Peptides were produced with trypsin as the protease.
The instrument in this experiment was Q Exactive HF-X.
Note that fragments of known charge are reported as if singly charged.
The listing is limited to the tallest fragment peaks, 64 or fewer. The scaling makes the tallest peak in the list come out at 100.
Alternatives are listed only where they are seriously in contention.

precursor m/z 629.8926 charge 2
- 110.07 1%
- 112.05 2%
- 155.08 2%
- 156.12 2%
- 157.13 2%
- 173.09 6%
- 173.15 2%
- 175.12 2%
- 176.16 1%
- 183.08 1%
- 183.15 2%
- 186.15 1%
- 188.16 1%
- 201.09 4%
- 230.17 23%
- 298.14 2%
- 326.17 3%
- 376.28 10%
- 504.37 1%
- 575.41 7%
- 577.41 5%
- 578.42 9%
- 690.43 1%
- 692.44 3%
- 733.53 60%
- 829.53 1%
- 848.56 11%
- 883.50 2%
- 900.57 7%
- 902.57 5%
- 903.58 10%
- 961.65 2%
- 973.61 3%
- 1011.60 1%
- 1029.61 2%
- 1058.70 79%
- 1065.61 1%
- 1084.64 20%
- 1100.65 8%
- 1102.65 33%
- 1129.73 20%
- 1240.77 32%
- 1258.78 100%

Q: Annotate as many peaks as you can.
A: 173.09 is a2+; 183.08 is b2-H2O+; 201.09 is b2+; 230.17 is cleaved tag; 298.14 is b3+; 326.17 is internal PID; 376.28 is y1+; 733.53 is y2+; 848.56 is y3+; 883.50 is b6+; 961.65 is y4+; 1058.70 is y5+; 1129.73 is y6+; 1258.78 is precursor+

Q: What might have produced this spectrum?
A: EAPIDK(tmt)K(tmt)
Posterior probability: 99%

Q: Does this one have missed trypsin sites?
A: missed=1; after K6.

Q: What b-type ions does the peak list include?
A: b2, b3 and b6.